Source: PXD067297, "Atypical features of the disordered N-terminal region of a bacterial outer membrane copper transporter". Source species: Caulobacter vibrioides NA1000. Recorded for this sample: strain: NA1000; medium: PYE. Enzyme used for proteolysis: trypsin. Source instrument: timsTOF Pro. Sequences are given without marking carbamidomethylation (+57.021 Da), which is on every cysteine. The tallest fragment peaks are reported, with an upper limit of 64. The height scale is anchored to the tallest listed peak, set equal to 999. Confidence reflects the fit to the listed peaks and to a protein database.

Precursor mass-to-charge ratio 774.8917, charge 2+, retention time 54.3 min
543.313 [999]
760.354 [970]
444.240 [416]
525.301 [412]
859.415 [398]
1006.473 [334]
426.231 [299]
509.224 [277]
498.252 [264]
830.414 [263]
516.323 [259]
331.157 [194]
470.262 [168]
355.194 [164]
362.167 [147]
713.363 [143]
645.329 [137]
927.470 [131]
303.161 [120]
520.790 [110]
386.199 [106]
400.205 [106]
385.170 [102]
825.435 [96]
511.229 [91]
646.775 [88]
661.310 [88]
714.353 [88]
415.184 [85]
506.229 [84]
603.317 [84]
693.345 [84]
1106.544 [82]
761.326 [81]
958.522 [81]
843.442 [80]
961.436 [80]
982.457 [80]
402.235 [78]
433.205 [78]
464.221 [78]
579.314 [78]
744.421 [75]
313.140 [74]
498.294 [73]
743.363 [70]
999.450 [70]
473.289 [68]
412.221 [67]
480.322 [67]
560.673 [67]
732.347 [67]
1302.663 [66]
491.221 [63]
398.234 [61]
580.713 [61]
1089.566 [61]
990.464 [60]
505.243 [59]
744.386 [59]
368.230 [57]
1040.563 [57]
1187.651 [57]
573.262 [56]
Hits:
1) TGATIVPTDAIFDVE (99%)
Mass error: -2.0 ppm; Intensity explained: 41%; Backbone bonds with an ion: 8 of 14; Protein's organism: Caulobacter vibrioides; Specificity: one end was not made by the enzyme; Residues whose order the peaks leave open: T1-T4, P7-D9, V14-E15
Peaks accounted for: 331.16 = b4; 385.17 = int. PTDA; 426.23 = b5-H2O; 444.24 = b5; 491.22 = y4-H2O; 498.25 = int. PTDAI; 509.22 = y4; 525.30 = b6-H2O; 543.31 = b6; 645.33 = int. PTDAIF; 693.35 = y6; 927.47 = b10; 1006.47 = y9; 1040.56 = b11; 1187.65 = b12; 1302.66 = b13